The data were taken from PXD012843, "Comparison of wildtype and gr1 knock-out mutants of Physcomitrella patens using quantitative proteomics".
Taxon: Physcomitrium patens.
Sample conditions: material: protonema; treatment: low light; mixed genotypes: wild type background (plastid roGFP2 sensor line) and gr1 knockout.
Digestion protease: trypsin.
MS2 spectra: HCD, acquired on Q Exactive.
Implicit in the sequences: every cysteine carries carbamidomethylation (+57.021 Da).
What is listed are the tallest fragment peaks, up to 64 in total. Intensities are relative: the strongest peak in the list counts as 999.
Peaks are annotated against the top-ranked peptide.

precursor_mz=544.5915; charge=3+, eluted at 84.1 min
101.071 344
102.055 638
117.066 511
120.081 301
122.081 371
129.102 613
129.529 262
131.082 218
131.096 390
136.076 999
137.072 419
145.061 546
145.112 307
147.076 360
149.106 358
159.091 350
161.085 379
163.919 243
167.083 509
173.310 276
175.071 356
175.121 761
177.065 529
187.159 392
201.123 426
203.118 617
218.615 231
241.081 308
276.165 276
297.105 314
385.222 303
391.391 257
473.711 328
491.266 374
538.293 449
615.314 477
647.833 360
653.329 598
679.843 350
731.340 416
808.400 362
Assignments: 175.121 = y_1, 276.165 = y_2, 538.293 = y_4, 653.329 = y_5, 491.266 = y_8²⁺, 615.314 = y_10²⁺, 679.843 = y_11²⁺, 145.061 = b_2, 647.833 = y_11-CH4SO²⁺, 117.066 = a_2, 102.055 = immonium E, 136.076 = immonium Y
First choice: SGEEM(ox)TSLKDYVTR
Match confidence: 99%
Calculated mass: 1630.7509 Da; Precursor mass error: +1.1 ppm; Bonds covered: 8 of 13; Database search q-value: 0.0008; Precursor neutral mass: 1630.753 Da